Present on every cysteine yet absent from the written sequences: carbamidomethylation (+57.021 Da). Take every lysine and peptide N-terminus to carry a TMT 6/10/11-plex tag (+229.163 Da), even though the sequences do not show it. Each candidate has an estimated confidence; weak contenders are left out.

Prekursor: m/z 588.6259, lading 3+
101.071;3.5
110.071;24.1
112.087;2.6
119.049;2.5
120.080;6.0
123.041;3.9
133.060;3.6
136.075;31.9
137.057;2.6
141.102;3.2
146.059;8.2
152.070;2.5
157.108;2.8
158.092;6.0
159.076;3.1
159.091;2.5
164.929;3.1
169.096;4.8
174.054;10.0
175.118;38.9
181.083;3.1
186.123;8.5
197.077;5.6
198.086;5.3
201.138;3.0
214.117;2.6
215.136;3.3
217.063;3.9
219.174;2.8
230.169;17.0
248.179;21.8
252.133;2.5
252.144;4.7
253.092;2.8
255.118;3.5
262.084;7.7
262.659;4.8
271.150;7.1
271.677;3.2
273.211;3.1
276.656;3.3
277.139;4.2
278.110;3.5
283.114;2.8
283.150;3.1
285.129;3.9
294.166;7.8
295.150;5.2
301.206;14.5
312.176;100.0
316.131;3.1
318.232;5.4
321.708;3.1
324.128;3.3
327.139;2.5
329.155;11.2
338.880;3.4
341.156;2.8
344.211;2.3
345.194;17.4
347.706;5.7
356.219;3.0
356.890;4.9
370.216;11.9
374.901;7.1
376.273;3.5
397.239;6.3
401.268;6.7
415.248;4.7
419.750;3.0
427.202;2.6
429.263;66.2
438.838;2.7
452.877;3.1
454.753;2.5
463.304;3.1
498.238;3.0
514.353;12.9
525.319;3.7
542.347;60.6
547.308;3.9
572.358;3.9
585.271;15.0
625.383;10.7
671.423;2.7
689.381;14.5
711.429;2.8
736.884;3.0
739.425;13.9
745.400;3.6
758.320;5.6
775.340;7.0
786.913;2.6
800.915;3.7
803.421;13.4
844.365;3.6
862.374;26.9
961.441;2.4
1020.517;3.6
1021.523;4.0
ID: AQIM[+15.9949]NVSW[+3.9949]SADHR
How sure: 90%
Formula: C71[13C]4H119N22[15N]O24S
Cleavages seen: 12 of 12
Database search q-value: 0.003
Species: Mus musculus
Order not fixed by the main ion series: none
Peak identities: imm(Q) 101.07, imm(H) 110.07, imm(R-NH3) 112.09, y1-H2O 157.11, y1-NH3 158.09, SA internal 159.08, imm(W) 159.09, y1 175.12, NV-CO internal 186.12, NV internal 214.12, whole tag 230.17, DH internal 253.09, M[+15.9949]N internal 262.08, a1 273.21, SW[+3.9949] internal 278.11, y2-H2O 294.17, y2-NH3 295.15, b1 301.21, y2 312.18, ADH internal 324.13, a2 401.27, y3 427.20, b2 429.26, y4 498.24, a3 514.35, b3-NH3 525.32, b3 542.35, y5 585.27, b4-CH4SO 625.38, b4 689.38, b5-CH4SO 739.43, y6-NH3 758.32, y6 775.34, b5 803.42, y7-H2O 844.37, y7 862.37, y8 961.44

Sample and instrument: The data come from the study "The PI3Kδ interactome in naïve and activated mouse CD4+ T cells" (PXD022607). Species of origin: Mus musculus. Sample conditions: material: CD4+ T cell blasts; extract: streptavidin affinity purification; mixed: p110δ-AviTag vs control pull-down, unstimulated vs TCR-stimulated. Protein digestion was performed with trypsin. Fragment spectra were generated by HCD and measured on Q Exactive Plus.